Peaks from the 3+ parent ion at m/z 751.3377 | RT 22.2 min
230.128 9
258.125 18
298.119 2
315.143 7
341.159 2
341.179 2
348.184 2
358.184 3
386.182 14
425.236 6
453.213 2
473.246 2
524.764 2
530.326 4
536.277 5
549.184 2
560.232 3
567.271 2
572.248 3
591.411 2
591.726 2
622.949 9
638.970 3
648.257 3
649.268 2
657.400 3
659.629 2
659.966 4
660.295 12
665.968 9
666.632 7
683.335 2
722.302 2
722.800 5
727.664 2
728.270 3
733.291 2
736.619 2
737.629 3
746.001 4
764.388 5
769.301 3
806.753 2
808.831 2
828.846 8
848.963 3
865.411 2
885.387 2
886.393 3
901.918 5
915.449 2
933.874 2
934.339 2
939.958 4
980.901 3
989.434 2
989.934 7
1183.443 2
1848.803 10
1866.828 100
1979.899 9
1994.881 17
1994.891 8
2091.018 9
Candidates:
1. AWQPLVDFIDDQHDSYM(ox)R | 0.90
Mods: oxidation on M17
Elemental formula: C100H142N26O32S
Theoretical neutral mass: 2251.0004 Da
Explained intensity: 53%
Bonds covered: 8 of 17
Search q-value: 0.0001
From protein: Cell division control protein 12 (CDC12, P32468)
Organism: Saccharomyces cerevisiae
Residues the ladder does not order: V6-F8, D10-D14, S15-R18
Peak assignments:
572.248  y4
591.726  y9^2+
648.257  y10^2+ +I
828.846  y13^2+ +VDF
885.387  y14^2+ +L
1866.828  y15 +P
622.949  y15^3+
1994.891  y16 +Q
727.664  y17^3+ +W
258.125  b2 +AW
386.182  b3 +Q
1848.803  y15-H2O
989.434  y16-NH3^2+
230.128  a2
358.184  a3
315.143  internal-WQ
425.236  internal-PLVD

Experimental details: This sample is of Saccharomyces cerevisiae origin. Isolated vacuoles digested with the iST kit; label-free DDA-PASEF on a timsTOF Pro; searched against UniProt yeast with PEAKS Studio X at 1% FDR. Sample conditions: strain: BY4741; material: isolated vacuoles; genotype: vps35 deletion; time: stationary phase. Proteins were cut into peptides with trypsin. Run on timsTOF Pro.